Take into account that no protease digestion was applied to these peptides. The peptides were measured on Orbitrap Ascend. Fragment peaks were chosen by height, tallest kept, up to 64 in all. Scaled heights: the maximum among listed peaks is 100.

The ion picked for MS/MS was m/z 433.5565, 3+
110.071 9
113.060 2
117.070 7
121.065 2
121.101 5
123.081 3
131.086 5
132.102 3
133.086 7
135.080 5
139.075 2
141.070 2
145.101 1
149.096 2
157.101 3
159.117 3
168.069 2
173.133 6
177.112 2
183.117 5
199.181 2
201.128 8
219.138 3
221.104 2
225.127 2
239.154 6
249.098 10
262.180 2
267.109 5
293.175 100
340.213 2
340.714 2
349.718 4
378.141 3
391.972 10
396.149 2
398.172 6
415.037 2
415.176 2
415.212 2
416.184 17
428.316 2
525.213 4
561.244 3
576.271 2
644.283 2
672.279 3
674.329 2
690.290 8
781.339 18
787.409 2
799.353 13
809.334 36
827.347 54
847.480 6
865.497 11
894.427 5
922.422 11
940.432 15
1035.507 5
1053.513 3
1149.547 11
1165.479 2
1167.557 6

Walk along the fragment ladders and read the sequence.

Converting the precursor at m/z 433.5565 (3+) to neutral mass gives 1297.648 Da.

The b-ion series, read from the N-terminus, with a start of 1.007 (one proton):
b2 267.109: +266.102 = a gap that fits E + H (order open)
b3 396.149: +129.040 = E
b5 690.290: +294.141 = perhaps F + F
b6 827.347: +137.057 = H
b7 940.432: +113.085 = L/I
b8 1053.513: +113.081 = L/I
b9 1167.557: +114.044 = N
Remainder from the last b ion to MH+ minus water: 113.09 = L/I

Reading, N- to C-terminus: [266.102 Da]E[294.141 Da]HLLNL (unresolved stretches are given as masses). L is written for L/I.

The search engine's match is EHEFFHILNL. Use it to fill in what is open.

266.102 Da is EH, whose residues add up to 266.102.
294.141 Da is FF, whose residues add up to 294.137.
Its calculated mass is 1297.646 Da, and the precursor gives 1297.648.

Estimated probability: 99%
Fragment ions:
132.102 → y1 +L
267.109 → b2 +EH
396.149 → b3 +E
690.290 → b5 +FF
827.347 → b6 +H
940.432 → b7 +I
1053.513 → b8 +L
1167.557 → b9 +N
249.098 → b2-H2O
378.141 → b3-H2O
525.213 → b4-H2O
672.279 → b5-H2O
809.334 → b6-H2O
922.422 → b7-H2O
1035.507 → b8-H2O
1149.547 → b9-H2O
799.353 → a6
561.244 → internal HEFF
110.071 → H immonium